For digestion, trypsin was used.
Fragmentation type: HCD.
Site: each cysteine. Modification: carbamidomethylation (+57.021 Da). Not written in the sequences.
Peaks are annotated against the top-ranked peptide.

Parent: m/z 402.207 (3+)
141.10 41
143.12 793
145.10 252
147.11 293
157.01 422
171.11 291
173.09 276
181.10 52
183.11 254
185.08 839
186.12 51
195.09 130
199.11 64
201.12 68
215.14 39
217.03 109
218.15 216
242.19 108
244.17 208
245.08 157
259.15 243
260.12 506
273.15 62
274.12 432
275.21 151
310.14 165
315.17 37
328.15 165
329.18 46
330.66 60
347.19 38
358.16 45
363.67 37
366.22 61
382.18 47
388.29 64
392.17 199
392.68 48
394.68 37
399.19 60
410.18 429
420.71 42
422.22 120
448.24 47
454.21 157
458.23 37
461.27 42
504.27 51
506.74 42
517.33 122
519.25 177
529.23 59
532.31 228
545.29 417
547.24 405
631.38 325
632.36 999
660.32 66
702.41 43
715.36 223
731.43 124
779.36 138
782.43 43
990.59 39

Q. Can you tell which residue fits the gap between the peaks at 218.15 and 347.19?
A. Delta = 129.04; match: glutamate (E) (residue mass 129.04).

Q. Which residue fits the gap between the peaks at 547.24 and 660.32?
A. The gap comes to 113.08. The residue that fits is leucine or isoleucine (L/I), residue mass 113.08.

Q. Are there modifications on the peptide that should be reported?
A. No, nothing to report.

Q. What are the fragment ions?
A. y1 147.11 | y2 218.15 | y3 347.19 | y4 448.24 | y5 545.29 | y5^2 273.15 | b2 195.09 | b5 410.18 | b6 547.24 | b6^2 274.12 | b7 660.32 | b7^2 330.66 | y2-NH3 201.12 | y3-H2O 329.18 | b5-H2O 392.17 | b6-H2O 529.23 | b9-H2O^2 420.71 | a5 382.18 | a6 519.25 | int PTE-H2O 310.14 | int PTE 328.15 | int PTEA 399.19

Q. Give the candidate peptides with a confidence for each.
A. HGGTGHLPTEAK
Match confidence: very high
Alternatives: n/a

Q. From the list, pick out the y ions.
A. y1, y2, y3, y4 and y5.

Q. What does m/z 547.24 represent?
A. At m/z 547.24: b6, corresponding to the first 6 residues (HGGTGH), charge 1+.

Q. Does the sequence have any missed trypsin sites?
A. None.

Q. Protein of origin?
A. LysR family transcriptional regulator (B9G79_16200, A0A1Z3NBZ8, Bdellovibrio bacteriovorus), residues 213 to 224 (shared; other genes: 2).